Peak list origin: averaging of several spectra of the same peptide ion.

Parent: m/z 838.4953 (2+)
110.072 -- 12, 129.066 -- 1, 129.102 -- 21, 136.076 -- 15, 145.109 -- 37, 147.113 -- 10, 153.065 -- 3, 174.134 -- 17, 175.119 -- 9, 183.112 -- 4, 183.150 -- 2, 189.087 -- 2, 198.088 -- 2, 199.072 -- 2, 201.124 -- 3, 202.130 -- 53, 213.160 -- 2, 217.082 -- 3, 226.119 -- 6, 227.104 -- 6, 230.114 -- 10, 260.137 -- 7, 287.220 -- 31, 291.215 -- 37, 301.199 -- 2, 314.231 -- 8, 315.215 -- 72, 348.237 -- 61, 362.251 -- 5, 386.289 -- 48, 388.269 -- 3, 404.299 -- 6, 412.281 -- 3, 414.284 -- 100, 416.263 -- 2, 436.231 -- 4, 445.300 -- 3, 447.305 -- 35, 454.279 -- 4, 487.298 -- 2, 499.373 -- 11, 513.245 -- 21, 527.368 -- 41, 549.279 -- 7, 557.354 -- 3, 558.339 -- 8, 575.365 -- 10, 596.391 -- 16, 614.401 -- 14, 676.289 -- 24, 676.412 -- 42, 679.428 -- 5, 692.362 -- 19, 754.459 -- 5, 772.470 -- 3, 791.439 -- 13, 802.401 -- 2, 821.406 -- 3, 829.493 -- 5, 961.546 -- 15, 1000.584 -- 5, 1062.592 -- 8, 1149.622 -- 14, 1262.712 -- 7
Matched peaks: 145.109: whole tag, 174.134: a1, 183.112: IS-H2O internal, 189.087: ST internal, 199.072: DT-H2O internal, 201.124: IS internal, 202.130: b1, 213.160: IV internal, 217.082: DT internal, 230.114: TQ internal, 287.220: a2, 291.215: y1, 315.215: b2, 348.237: y2, 386.289: a3, 414.284: b3, 447.305: y3, 499.373: a4, 527.368: b4, 557.354: y4-H2O, 558.339: y4-NH3, 575.365: y4, 596.391: b5-H2O, 614.401: b5, 676.412: y5, 754.459: b7-H2O, 772.470: b7, 791.439: y6, 829.493: prec-H2O^2, 961.546: y8, 1000.584: b9, 1062.592: y9, 1149.622: y10, 1262.712: y11
Plausible peptides:
- [+144.1021]-GIVISTGLDTQVGK[+144.1021], confident
PTMs: an iTRAQ 4-plex tag on the N-terminus and an iTRAQ 4-plex tag on K14 | Molecular formula: C68[13C]6H130N18[15N]2O23 | Calculated mass: 1674.9760 Da | Intensity explained: 77% | Bond coverage: 13 of 13 | Protein's organism: Plasmodium falciparum

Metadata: Source organism: Plasmodium falciparum. Acquired with HCD fragmentation.